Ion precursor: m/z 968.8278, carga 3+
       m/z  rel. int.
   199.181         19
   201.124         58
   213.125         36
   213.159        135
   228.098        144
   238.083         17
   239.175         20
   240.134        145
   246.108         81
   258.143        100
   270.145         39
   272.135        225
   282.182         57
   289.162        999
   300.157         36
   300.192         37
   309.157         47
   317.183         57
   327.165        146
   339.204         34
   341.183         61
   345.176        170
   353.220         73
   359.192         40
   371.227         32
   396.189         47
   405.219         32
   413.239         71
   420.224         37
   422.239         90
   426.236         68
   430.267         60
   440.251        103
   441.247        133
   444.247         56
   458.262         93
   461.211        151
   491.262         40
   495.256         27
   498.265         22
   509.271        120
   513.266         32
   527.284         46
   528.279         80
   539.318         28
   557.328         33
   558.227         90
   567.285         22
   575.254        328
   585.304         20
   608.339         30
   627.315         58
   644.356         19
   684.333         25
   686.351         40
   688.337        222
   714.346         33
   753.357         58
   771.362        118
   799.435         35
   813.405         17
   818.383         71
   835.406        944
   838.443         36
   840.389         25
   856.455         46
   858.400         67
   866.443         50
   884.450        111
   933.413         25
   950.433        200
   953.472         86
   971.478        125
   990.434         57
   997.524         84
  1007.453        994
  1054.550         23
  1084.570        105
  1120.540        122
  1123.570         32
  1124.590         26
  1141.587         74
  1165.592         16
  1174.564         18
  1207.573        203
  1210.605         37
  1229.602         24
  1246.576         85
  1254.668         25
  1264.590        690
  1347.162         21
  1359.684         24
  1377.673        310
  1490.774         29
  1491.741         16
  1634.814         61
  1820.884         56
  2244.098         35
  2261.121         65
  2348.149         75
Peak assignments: 289.162 (y2), 1007.453 (y9), 835.406 (y7), 1264.590 (y12), 575.254 (y5), 1377.673 (y13), 272.135 (y2-NH3), 688.337 (y6), 1207.573 (y11), 950.433 (y8), 345.176 (int. SSAV), 461.211 (y4), 240.134 (int. SAV-H2O), 228.098 (int. SSA-H2O), 213.159 (b2), 441.247 (int. PTGGK), 1120.540 (y10), 440.251 (b5-H2O), 258.143 (int. SAV), 458.262 (b5), 558.227 (y5-NH3), 1246.576 (y12-H2O), 246.108 (int. SSA), 2348.149 (y24), 818.383 (y7-NH3), 2261.121 (y23), 1634.814 (y16), 430.267 (a5), 201.124 (int. LS), 282.182 (b3-H2O), 990.434 (y9-NH3), 1820.884 (y18), 359.192 (int. LSSA), 300.192 (b3), 2244.098 (y23-NH3), 557.328 (b6), 371.227 (int. GSIL), 1490.774 (y14), 539.318 (b6-H2O), 1124.590 (b13-NH3), 933.413 (y8-NH3), 498.265 (int. PTGGKG), 644.356 (b7)
Hits: {"VLSSAVSPTGGKGEGSILGSLGDFLNGDNR": "high"}
Bond coverage: 19 of 29 | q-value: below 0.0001 | Residues the ladder does not order: V1-L2, S4-A5, P8-K12, G13-E14, G15-S16, G27-D28, N29-R30

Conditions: This sample is of Priestia megaterium NBRC 15308 = ATCC 14581 origin. Conditions of this sample: strain: NBRC 15308 (ATCC 14581). Proteins were cut into peptides with trypsin. These spectra were measured on Q Exactive.